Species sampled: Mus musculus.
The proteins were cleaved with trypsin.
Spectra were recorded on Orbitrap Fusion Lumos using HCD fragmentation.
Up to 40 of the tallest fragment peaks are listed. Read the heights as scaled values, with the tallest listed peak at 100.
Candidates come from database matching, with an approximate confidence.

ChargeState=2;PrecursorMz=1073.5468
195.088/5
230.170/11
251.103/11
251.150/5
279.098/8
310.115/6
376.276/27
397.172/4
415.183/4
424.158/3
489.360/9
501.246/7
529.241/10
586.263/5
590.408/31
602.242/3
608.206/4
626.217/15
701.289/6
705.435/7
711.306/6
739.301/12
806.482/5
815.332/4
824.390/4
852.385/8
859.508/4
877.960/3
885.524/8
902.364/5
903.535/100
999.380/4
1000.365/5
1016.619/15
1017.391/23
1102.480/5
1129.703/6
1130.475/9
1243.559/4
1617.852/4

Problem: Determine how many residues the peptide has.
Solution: It contains 17 residues.

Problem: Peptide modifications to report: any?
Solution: Yes; a TMT 6/10/11-plex tag on K17.

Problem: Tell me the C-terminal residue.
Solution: Lysine, symbol K.

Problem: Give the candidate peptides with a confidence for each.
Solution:
1) DYLHGDNSDIIPTDTIK[TMT6plex] (99%)

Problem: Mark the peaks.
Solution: 376.276 y1, 489.360 y2, 590.408 y3, 705.435 y4, 806.482 y5, 903.535 y6, 1016.619 y7, 1129.703 y8, 1617.852 y13, 877.960 y14^2, 279.098 b2, 529.241 b4, 586.263 b5, 701.289 b6, 815.332 b7, 902.364 b8, 1017.391 b9, 1130.475 b10, 1243.559 b11, 885.524 y6-H2O, 999.380 b9-H2O, 1000.365 b9-NH3, 251.103 a2, 501.246 a4, 1102.480 a10, 195.088 internal-HG, 251.150 internal-LH, 310.115 internal-HGD, 415.183 internal-PTDT, 424.158 internal-HGDN, 230.170 cleaved tag

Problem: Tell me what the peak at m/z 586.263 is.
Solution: At m/z 586.263 the ion is b5, which denotes the first 5 residues (DYLHG), charge 1+.

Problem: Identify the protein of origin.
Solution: Uricase (Uox, P25688), residues 56 to 72.

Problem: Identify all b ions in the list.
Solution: b2, b4, b5, b6, b7, b8, b9, b10 and b11.